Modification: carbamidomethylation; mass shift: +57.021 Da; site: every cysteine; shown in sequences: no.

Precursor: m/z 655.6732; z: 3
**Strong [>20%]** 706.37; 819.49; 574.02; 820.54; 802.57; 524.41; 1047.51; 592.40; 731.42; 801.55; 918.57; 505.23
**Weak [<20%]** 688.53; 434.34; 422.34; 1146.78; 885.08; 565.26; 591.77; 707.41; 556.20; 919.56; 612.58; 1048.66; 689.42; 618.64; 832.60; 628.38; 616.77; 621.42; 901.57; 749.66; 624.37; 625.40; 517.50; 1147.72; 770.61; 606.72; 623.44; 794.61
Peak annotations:
434.34: y4
505.23: y5
592.40: y6
706.37: y7
819.49: y8
918.57: y9
731.42: b6
832.60: b7
1047.51: b9
1146.78: b10
574.02: b10(2+)
621.42: b11-H2O(2+)
707.41: y7+i
820.54: y8+i
1048.66: b9+i
1147.72: b10+i
Plausible peptides: {"FAHYVITSQVINSADTAK": "99%"}
Modifications: none | Molecular formula: C88H137N23O28 | Precursor error: -1.3 ppm | Bonds covered: 8 of 17 | Measured neutral mass: 1963.998 Da

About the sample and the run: Organism of origin: Ovis aries. Sample details: strain: Ile-de-France; material: granulosa cells from preovulatory follicles; fraction: gel band 4. Digestion protease: trypsin. Instrument for these spectra: LTQ Orbitrap Velos. The fragment scans are low resolution (about ±0.5 m/z).